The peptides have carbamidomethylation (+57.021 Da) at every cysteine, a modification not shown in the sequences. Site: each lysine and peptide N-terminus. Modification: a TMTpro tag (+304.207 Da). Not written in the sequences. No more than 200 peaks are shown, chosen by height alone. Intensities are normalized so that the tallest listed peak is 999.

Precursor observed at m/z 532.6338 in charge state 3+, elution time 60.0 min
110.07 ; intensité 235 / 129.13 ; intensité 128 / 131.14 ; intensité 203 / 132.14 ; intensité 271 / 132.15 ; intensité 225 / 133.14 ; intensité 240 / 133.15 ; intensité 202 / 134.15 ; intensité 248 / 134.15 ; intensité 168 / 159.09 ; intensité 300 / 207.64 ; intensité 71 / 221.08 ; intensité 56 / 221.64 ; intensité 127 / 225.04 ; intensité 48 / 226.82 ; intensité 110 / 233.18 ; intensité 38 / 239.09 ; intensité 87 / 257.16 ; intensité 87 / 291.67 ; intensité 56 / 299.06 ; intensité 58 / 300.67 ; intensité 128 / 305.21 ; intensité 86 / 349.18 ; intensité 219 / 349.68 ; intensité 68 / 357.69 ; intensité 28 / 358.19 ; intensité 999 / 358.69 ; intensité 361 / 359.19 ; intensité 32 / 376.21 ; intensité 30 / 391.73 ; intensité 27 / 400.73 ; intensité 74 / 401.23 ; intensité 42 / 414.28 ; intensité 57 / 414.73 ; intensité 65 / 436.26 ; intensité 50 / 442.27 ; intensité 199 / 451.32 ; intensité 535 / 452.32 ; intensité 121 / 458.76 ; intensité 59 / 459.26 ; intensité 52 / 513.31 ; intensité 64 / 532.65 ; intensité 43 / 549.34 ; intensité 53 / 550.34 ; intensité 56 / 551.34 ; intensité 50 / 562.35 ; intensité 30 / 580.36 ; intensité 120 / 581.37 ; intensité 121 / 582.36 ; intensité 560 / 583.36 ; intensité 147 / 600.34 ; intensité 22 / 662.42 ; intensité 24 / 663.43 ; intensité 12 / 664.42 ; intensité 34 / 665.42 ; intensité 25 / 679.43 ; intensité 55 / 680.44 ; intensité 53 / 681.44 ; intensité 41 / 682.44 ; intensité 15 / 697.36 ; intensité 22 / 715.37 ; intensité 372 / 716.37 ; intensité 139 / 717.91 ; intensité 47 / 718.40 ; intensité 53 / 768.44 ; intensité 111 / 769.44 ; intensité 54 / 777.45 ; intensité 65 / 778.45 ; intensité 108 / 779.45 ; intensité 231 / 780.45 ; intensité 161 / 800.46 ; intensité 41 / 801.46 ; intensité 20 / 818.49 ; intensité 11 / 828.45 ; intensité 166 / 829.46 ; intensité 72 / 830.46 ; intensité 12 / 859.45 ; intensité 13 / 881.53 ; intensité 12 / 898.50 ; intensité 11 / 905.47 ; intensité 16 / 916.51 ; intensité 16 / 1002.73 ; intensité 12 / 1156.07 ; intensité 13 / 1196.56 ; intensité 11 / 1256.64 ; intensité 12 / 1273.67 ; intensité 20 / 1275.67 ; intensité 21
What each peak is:
358.19	b4 2+
582.36	y2
451.32	y1
715.37	b4
358.69	b4 2+ 13C
159.09	immonium W
132.14	reporter ion
134.15	reporter ion
133.14	reporter ion
110.07	immonium H
132.15	reporter ion
349.18	b4-H2O 2+
131.14	reporter ion
133.15	reporter ion
442.27	b1
134.15	reporter ion
828.45	b5
583.36	y2 13C
716.37	b4 13C
129.13	reporter ion
300.67	b3 2+
221.64	b1 2+
452.32	y1 13C
768.44	y3
257.16	b2 2+
305.21	whole tag
829.46	b5 13C
349.68	b4-H2O 2+ 13C
414.73	b5 2+
513.31	b2
414.28	a1
291.67	b3-H2O 2+
769.44	y3 13C
800.46	a5
359.19	b4 2+ 13C2
376.21	y3-NH3 2+
600.34	b3
697.36	b4-H2O
801.46	a5 13C
881.53	y4
830.46	b5 13C2
Possible sequences: {"HASDLWMK": "confident"}
Modifications: only the fixed ones; Formula: C60[13C]14H116N14[15N]4O18S; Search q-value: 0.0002; Protein: enoyl-CoA hydratase (Bd1836, Q6MM12)

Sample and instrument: Sampled organism(s): Bdellovibrio bacteriovorus HD100. Sample details: strain: HD100 and K-12 MG1655; material: cell pellet; genotype: wild type; medium: Ca/HEPES buffer. The protease here was trypsin. The instrument was Orbitrap Fusion Lumos.